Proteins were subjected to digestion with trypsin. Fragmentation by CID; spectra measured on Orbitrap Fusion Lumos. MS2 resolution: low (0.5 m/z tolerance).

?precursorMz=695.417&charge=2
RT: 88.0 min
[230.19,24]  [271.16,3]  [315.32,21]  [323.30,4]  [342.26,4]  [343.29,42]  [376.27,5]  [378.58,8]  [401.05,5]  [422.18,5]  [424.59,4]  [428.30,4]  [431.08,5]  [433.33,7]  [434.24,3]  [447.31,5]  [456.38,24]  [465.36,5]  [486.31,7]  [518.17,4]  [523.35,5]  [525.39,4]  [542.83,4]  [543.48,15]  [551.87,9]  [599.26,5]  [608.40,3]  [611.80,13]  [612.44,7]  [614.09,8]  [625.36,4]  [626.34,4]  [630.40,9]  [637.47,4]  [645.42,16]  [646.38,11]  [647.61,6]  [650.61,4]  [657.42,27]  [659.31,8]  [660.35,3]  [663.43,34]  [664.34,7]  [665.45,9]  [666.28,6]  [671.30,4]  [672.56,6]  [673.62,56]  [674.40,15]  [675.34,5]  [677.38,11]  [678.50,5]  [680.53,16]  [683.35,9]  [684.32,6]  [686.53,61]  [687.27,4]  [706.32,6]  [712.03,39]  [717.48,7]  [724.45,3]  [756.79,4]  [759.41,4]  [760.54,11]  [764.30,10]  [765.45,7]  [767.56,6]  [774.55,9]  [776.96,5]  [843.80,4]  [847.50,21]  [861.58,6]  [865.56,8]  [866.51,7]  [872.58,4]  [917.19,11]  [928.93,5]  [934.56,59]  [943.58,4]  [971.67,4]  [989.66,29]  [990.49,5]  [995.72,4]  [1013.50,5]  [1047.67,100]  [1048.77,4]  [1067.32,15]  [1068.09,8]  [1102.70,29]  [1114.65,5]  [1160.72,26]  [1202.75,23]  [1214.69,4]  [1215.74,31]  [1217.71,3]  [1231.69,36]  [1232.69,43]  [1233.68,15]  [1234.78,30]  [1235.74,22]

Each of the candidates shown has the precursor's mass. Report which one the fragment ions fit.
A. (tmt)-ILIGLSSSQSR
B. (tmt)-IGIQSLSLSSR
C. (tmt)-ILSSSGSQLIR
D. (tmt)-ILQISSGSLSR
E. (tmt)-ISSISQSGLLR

Best fit: C
Matched ions (b and y): 7 for A, 5 for B, 17 for C, 6 for D and 10 for E.

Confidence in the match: secure
Interpreted peaks: 673.62 y6; 760.54 y7; 847.50 y8; 934.56 y9; 1047.67 y10; 343.29 b1; 456.38 b2; 543.48 b3; 630.40 b4; 717.48 b5; 774.55 b6; 861.58 b7; 989.66 b8; 1102.70 b9; 1215.74 b10; 525.39 b3-H2O; 612.44 b4-H2O; 971.67 b8-H2O; 315.32 a1; 428.30 a2; 686.53 precursor-H2O++; 990.49 b8 isotope; 1048.77 y10 isotope